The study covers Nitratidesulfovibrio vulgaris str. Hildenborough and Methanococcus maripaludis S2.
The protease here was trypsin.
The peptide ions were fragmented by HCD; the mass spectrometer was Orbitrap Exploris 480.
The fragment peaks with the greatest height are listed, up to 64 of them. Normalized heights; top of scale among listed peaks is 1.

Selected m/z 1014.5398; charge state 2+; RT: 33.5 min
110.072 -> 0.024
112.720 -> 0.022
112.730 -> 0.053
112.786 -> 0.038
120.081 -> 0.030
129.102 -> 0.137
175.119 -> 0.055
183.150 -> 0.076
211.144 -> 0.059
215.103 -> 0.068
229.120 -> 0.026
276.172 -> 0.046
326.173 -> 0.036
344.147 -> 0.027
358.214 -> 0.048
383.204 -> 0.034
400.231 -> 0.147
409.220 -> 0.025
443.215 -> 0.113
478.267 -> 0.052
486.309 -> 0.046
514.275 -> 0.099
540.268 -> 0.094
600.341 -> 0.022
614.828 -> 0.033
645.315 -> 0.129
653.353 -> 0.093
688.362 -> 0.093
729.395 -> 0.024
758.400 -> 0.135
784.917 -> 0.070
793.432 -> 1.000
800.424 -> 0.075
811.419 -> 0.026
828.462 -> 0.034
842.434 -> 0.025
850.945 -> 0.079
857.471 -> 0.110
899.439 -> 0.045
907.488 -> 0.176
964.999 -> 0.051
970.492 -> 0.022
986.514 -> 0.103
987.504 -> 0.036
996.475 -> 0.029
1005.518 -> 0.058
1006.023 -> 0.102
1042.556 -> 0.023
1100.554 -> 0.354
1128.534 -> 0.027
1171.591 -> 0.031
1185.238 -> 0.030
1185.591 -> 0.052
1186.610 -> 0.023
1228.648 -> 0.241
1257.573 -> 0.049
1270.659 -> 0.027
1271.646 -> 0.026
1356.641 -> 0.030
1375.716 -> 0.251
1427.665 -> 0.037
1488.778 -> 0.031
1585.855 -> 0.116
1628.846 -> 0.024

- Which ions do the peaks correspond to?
  175.119 -> y1+, 400.231 -> y3+, 514.275 -> y4+, 645.315 -> y5+, 758.400 -> y6+, 857.471 -> y7+, 986.514 -> y8+, 1100.554 -> y9+, 1228.648 -> y10+, 614.828 -> y10++, 1375.716 -> y11+, 688.362 -> y11++, 1585.855 -> y13+, 793.432 -> y13++, 850.945 -> y14++, 907.488 -> y15++, 964.999 -> y16++, 215.103 -> b2+, 443.215 -> b4+, 540.268 -> b5+, 653.353 -> b6+, 800.424 -> b7+, 1042.556 -> b9+, 1270.659 -> b11+, 1628.846 -> b14+, 383.204 -> y3-NH3+, 784.917 -> y13-NH3++, 842.434 -> y14-NH3++, 1006.023 -> precursor-NH3++, 183.150 -> internal-PI-CO, 211.144 -> internal-PI, 229.120 -> internal-DL, 276.172 -> internal-FK, 326.173 -> internal-LDP, 344.147 -> internal-DLD, 358.214 -> internal-PIF, 486.309 -> internal-PIFK, 729.395 -> internal-PIFKNE, 120.081 -> F immonium

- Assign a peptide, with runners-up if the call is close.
  VDLDPIFKNEVIMNPQR
Conf.: 99%